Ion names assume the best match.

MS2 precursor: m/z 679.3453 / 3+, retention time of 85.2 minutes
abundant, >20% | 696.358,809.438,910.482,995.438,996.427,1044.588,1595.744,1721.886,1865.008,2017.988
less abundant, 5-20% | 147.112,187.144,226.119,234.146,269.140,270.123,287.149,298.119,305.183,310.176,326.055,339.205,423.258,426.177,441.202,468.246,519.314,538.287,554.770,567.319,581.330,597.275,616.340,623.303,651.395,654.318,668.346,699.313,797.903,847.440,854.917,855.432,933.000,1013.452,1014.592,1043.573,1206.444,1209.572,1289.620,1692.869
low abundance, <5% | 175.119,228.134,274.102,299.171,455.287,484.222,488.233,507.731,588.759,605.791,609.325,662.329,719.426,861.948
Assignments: y(1) +K at 147.112, y(2) +Y at 310.176, y(3) +L at 423.258, y(4) +D at 538.287, y(5) +A at 609.325, y(6) +S at 696.358, y(7) +I at 809.438, y(8) +T at 910.482, y(15) at 1721.886, b(8) at 1013.452, b(2)-NH3 at 298.119, b(3)-NH3 at 426.177, b(7)-H2O 2+ at 441.202, b(8)-H2O at 995.438, b(8)-NH3 at 996.427, b(9)-H2O 2+ at 554.770, b(10)-H2O at 1209.572, b(10)-NH3 2+ at 605.791, b(11)-NH3 2+ at 662.329, b(14)-H2O at 1595.744, b(15)-H2O 2+ at 854.917, a(2) at 287.149, internal NI at 228.134, internal SAD at 274.102
Match: QWQERGNNITISADLYK
Estimated confidence: firm, 99%
Modifications: none; Elemental formula: C89H138N26O29; Theoretical neutral mass: 2035.0123 Da; Matched intensity: 49%; Measured neutral mass: 2035.014 Da; Residues the ladder does not order: Q1-W2, Q3-N8

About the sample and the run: The sample originates from Salmonella enterica subsp. enterica serovar Typhimurium str. 14028S. Sample details: strain: 14028s (NCTC 12023); genotype: wild type; material: whole cell lysate; treatment: growth temperature 20 °C; medium: LB medium. Digestion: trypsin. The mass spectrometer was Q Exactive.